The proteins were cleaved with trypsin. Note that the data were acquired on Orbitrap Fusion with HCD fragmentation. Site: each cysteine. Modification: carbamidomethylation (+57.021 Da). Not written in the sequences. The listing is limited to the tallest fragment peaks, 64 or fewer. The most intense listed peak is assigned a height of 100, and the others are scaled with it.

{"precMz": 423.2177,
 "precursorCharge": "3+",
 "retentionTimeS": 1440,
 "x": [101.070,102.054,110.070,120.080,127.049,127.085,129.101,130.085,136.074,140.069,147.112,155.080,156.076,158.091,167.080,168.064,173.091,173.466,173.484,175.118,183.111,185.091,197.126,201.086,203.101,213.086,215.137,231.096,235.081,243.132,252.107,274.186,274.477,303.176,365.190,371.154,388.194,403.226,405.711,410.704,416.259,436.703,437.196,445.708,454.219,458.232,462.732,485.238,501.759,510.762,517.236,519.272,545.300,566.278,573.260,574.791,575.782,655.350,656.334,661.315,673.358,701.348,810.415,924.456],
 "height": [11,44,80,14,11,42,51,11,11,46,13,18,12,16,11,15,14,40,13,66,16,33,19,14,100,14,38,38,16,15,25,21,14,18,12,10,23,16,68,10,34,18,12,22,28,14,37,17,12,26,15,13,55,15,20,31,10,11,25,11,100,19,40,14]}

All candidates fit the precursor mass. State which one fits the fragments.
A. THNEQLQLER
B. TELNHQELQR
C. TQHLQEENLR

It's B: TELNHQELQR.

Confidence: very high, 99%
Peaks accounted for: 203.101 = a2; 673.358 = y5; 110.070 = immonium H; 405.711 = y6^2; 175.118 = y1; 545.300 = y4; 102.054 = immonium E; 810.415 = y6; 215.137 = EL-28 internal; 231.096 = b2; 462.732 = y7^2; 416.259 = y3; 574.791 = y9-18^2; 454.219 = y7-17^2; 510.762 = y8-17^2; 252.107 = NH internal; 656.334 = y5-17; 303.176 = y2; 158.091 = y1-17; 243.132 = EL internal; 213.086 = b2-18; 924.456 = y7; 519.272 = y8^2; 365.190 = LNH internal; 101.070 = immonium Q; 655.350 = y5-18